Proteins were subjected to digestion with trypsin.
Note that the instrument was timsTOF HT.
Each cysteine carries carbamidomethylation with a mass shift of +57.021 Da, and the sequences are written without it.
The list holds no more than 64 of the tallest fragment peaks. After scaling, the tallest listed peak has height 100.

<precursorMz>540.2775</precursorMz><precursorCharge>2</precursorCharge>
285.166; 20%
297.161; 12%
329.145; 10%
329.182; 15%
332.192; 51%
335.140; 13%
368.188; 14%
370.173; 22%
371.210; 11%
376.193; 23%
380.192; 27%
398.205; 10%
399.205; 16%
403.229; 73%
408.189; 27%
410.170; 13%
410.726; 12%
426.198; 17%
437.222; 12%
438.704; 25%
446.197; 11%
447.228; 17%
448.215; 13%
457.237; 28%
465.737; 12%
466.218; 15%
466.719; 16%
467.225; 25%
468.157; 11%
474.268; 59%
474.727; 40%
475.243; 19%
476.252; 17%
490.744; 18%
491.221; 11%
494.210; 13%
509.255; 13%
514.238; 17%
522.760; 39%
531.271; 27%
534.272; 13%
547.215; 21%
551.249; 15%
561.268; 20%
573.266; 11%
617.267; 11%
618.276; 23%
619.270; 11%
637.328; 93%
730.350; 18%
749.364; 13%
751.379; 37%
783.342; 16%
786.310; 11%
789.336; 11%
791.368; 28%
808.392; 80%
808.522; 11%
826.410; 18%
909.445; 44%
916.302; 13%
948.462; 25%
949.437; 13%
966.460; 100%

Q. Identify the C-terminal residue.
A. K, lysine.

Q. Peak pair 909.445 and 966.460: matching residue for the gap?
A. Gap of 57.015 observed, consistent with residue mass 57.021 for glycine (G).

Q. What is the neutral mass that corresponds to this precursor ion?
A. 1078.540 Da, which is the difference m/z − 1.00728 multiplied by 2.

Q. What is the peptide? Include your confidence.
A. LGTGNYAAGQK, 0.99

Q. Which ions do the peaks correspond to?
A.
y3	332.19
y4	403.23
y5	474.27
y6	637.33
y7	751.38
y7++	376.19
y8	808.39
y9	909.45
y10	966.46
b4	329.18
y5-NH3	457.24
y8-NH3	791.37
y10-H2O	948.46
y10-NH3	949.44
y10-H2O++	474.73
b5-NH3	426.20
b8-H2O	730.35
precursor-H2O++	531.27

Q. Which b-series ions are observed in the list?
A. b4.

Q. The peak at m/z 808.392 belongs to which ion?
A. m/z 808.392 is assigned as y8, that is, the last 8 residues (GNYAAGQK), charge 1+.